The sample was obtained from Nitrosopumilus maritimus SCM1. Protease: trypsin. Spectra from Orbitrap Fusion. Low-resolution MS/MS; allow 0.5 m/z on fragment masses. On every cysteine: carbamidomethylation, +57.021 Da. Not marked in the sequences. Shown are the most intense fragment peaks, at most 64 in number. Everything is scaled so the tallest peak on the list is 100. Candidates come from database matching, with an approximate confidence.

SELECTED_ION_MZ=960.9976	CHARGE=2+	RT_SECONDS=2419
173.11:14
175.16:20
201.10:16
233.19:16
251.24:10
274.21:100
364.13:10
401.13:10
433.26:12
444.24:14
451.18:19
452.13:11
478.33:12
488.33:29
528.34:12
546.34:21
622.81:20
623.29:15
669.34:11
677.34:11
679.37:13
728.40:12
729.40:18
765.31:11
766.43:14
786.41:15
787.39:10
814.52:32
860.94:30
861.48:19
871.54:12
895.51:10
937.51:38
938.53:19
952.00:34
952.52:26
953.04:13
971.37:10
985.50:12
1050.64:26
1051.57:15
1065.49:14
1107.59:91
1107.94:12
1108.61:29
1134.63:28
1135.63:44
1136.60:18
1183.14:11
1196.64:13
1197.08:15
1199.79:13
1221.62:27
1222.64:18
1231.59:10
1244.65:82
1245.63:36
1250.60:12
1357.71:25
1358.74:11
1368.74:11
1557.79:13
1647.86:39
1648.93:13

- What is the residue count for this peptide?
  The peptide has 17 residues.

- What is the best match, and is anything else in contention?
  TVYSLLHGLGNYDVDVR (near certain)

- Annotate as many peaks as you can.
  173.11  a2
175.16  y1
201.10  b2
274.21  y2
364.13  b3
433.26  b4-H2O
451.18  b4
488.33  y4
546.34  b5-H2O
622.81  y11(2+)
677.34  b6
679.37  y12(2+)
766.43  y6
786.41  a7
814.52  b7
860.94  y15(2+)
871.54  b8
937.51  y8
938.53  y8 iso1
952.00  parent-H2O(2+)
1050.64  y9
1051.57  y9 iso1
1107.59  y10
1244.65  y11
1245.63  y11 iso1
1357.71  y12
1358.74  y12 iso1
1557.79  y14
1647.86  b15
1648.93  b15 iso1